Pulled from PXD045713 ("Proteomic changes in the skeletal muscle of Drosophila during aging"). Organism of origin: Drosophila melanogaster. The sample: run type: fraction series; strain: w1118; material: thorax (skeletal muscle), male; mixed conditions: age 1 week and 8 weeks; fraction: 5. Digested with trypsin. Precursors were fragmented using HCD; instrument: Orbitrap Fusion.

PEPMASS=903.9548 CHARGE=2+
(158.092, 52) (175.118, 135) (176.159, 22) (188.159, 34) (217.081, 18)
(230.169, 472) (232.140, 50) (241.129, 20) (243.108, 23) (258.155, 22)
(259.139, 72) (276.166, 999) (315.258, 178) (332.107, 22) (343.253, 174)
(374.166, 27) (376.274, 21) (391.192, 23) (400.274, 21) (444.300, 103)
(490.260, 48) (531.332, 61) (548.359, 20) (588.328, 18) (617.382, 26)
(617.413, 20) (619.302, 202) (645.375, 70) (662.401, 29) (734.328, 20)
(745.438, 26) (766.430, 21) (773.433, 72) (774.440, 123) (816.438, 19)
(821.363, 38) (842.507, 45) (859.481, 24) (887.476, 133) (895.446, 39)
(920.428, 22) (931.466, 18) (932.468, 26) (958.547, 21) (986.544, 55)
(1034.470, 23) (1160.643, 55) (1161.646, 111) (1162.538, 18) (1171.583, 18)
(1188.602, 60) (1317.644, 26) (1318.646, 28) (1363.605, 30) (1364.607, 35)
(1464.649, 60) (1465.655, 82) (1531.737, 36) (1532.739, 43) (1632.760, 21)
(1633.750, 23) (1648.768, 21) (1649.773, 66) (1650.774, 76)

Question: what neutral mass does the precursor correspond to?
By the relation M = (m/z − 1.00728) × 2, M is 1805.895 Da.

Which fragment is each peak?
158.092 [y1-NH3+], 175.118 [y1+], 217.081 [internal DT], 230.169 [cleaved tag], 243.108 [internal NQ], 258.155 [y2-H2O+], 259.139 [y2-NH3+], 276.166 [y2+], 315.258 [a1+], 332.107 [internal SDE], 343.253 [b1+], 374.166 [y3-NH3+], 391.192 [y3+], 444.300 [b2+], 490.260 [y4+], 531.332 [b3+], 617.382 [a4+], 619.302 [y5+], 645.375 [b4+], 734.328 [y6+], 745.438 [a5+], 773.433 [b5+], 821.363 [y7+], 859.481 [a6+], 887.476 [b6+], 895.446 [prec-NH3++], 920.428 [y8+], 958.547 [a7+], 986.544 [b7+], 1034.470 [y9+], 1162.538 [y10+], 1171.583 [b9-NH3+], 1188.602 [b9+], 1317.644 [b10+], 1318.646 [b10+ isotope], 1363.605 [y12+], 1364.607 [y12+ isotope], 1464.649 [y13+], 1465.655 [y13+ isotope], 1531.737 [b12+], 1532.739 [b12+ isotope]

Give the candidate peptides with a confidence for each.
[+229.1629]-ITSNQNVSDEVDTR (confidence 99%)

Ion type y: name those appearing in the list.
y1, y2, y3, y4, y5, y6, y7, y8, y9, y10, y12 and y13.

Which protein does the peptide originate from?
IP11112p (Dmel\CG15546, Q9VA30), residues 61 to 74.

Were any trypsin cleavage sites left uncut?
Missed cleavages: none.

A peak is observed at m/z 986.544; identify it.
The peak at m/z 986.544 is the ion b7+, which here means the first 7 residues (ITSNQNV), charge 1+.